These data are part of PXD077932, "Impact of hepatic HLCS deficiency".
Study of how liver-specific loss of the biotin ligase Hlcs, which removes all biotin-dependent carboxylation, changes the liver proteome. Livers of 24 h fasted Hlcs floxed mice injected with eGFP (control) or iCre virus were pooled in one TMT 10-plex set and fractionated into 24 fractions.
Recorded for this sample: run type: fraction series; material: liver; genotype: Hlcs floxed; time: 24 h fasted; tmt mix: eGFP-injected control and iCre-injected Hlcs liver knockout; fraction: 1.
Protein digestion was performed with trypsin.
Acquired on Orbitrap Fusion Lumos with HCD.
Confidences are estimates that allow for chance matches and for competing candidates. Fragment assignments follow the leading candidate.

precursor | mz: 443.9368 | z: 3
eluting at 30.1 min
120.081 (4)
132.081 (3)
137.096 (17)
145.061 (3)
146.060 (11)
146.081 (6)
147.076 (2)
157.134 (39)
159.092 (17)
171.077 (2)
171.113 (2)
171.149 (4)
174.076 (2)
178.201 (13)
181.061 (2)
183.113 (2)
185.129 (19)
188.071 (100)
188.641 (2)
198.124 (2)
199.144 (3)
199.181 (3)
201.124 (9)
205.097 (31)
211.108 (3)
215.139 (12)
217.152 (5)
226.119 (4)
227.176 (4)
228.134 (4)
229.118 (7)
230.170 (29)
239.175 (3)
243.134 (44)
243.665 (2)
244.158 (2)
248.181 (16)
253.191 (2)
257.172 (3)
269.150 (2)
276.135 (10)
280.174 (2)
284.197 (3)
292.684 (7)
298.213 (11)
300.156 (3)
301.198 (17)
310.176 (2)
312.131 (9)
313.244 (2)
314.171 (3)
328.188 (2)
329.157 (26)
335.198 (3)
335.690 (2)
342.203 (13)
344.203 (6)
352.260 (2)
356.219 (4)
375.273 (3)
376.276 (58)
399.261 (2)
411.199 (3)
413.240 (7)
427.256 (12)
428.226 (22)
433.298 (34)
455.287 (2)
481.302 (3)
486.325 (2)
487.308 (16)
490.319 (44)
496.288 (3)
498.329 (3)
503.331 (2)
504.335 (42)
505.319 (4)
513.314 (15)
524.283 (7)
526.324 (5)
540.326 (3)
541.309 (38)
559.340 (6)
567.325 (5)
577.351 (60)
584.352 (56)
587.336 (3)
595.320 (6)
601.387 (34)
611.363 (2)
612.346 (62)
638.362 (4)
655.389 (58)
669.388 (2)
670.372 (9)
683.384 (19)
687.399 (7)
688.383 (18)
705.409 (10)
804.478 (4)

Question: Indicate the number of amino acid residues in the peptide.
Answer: The peptide has 11 residues.

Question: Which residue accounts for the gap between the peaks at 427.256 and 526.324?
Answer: The observed gap, 99.068, agrees with the residue mass of valine (V), 99.068.

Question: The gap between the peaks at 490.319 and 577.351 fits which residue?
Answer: The gap amounts to 87.032; the matching residue is serine (S) at residue mass 87.032.

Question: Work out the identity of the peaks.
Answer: {"y1 +K[TMT6plex]": 376.276, "y1^2": 188.641, "y2 +G": 433.298, "y2^2": 217.152, "y3 +G": 490.319, "y4 +S": 577.351, "y5 +Q": 705.409, "y6 +V": 804.478, "b2 +AL": 185.129, "b3 +L": 298.213, "b4 +E": 427.256, "b5 +V": 526.324, "y4-18": 559.340, "y4-18^2": 280.174, "y5-18": 687.399, "y5-17": 688.383, "y5-18^2": 344.203, "a2": 157.134, "a4": 399.261, "a5": 498.329, "int EVV-18": 310.176, "int EVV": 328.188, "int LEV": 342.203, "int LLE": 356.219, "int LLEV": 455.287, "intact tag": 230.170}

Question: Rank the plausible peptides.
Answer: ALLEVVQSGGK[TMT6plex] 99%

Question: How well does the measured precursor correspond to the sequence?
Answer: Since the calculated m/z is 443.9362, the error works out to +1.4 ppm.

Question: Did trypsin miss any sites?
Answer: Missed cleavages: none.

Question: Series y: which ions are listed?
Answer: y1, y2, y3, y4, y5 and y6.

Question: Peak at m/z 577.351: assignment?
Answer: The identity of the m/z 577.351 peak is y4: the last 4 residues (SGGK), charge 1+.